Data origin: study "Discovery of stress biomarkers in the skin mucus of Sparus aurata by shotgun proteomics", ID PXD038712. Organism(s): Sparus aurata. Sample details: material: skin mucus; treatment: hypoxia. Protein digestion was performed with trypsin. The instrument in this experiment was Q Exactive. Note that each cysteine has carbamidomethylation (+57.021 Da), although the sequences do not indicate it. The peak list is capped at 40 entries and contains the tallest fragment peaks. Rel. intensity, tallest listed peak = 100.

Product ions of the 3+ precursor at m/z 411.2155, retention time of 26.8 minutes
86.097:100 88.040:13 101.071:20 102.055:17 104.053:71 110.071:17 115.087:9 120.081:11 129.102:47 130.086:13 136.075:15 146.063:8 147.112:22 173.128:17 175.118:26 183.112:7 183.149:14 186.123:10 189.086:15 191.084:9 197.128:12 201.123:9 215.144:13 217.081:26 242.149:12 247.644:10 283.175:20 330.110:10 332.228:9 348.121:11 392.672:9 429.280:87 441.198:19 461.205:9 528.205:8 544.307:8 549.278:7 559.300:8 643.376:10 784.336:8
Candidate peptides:
1. MSELQVDPGKK - secure
PTMs: none
Precursor error: -2.6 ppm
Share of listed intensity explained: 72%
Bond coverage: 7 of 10
Observed mass: 1230.625 Da
Stretches of unproven order: M1-E3, G9-K10
Ion assignments:
86.097 Imm-L/I
88.040 Imm-D
101.071 Imm-Q
102.055 Imm-E
104.053 Imm-M
129.102 y1-H2O
130.086 y1-NH3
147.112 y1
186.123 int. GK
189.086 int. SE-CO
191.084 a2
215.144 y4++
217.081 int. SE
242.149 int. LQ
283.175 int. PGK
330.110 b3-H2O
332.228 y3
348.121 b3
429.280 y4
461.205 b4
544.307 y5
643.376 y6